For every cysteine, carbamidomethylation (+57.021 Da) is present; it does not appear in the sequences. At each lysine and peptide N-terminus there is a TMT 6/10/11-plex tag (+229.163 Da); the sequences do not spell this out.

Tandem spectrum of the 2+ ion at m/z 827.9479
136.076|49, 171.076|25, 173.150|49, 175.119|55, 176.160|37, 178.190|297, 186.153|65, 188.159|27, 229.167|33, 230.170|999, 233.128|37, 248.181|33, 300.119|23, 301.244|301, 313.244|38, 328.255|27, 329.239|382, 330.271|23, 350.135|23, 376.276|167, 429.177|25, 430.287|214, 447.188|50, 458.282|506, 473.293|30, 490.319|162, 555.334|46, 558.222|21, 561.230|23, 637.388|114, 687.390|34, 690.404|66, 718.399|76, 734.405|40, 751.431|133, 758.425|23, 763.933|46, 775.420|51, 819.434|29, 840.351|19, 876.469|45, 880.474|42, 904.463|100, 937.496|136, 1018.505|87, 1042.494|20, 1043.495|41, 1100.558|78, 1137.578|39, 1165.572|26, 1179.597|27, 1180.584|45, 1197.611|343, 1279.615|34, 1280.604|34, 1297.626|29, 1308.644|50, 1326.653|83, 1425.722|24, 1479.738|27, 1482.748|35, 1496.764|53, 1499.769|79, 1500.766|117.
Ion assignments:
| m/z | ion |
|---|---|
| 376.276 | y1 |
| 490.319 | y2 |
| 637.388 | y3 |
| 751.431 | y4 |
| 880.474 | y5 |
| 937.496 | y6 |
| 1100.558 | y7 |
| 1197.611 | y8 |
| 1326.653 | y9 |
| 329.239 | b1 |
| 458.282 | b2 |
| 555.334 | b3 |
| 718.399 | b4 |
| 775.420 | b5 |
| 904.463 | b6 |
| 1018.505 | b7 |
| 1165.572 | b8 |
| 1279.615 | b9 |
| 473.293 | y2-NH3 |
| 734.405 | y4-NH3 |
| 1179.597 | y8-H2O |
| 1180.584 | y8-NH3 |
| 1308.644 | y9-H2O |
| 301.244 | a1 |
| 430.287 | a2 |
| 690.404 | a4 |
| 876.469 | a6 |
| 1137.578 | a8 |
| 819.434 | parent-NH3++ |
| 350.135 | YGE internal |
| 447.188 | EPYG internal |
| 561.230 | PYGEN internal |
| 136.076 | imm Y |
| 230.170 | intact tag |
Interpretation: VEPYGENFNK - very high
Modified residues: only the fixed ones
Elemental formula: C70[13C]8H117N15[15N]2O22
Calculated monoisotopic mass: 1653.8768 Da
Explained intensity: 77%
Cleavages seen: 9 of 9
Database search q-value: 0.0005
Species: Homo sapiens
Neutral mass: 1653.881 Da

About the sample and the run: The biological source of the sample is Homo sapiens. Micro-dissected arteriolar rings lysed in urea/thiourea/CHAPS buffer, FASP tryptic digestion, TMT 10-plex labelling, pooled, high-pH reverse-phase offline fractionation, low-pH nano-LC-MS/MS with data-dependent top-15 HCD on Orbitrap. Proteins were cut into peptides with trypsin. Fragmentation was carried out by HCD, with Q Exactive as the instrument.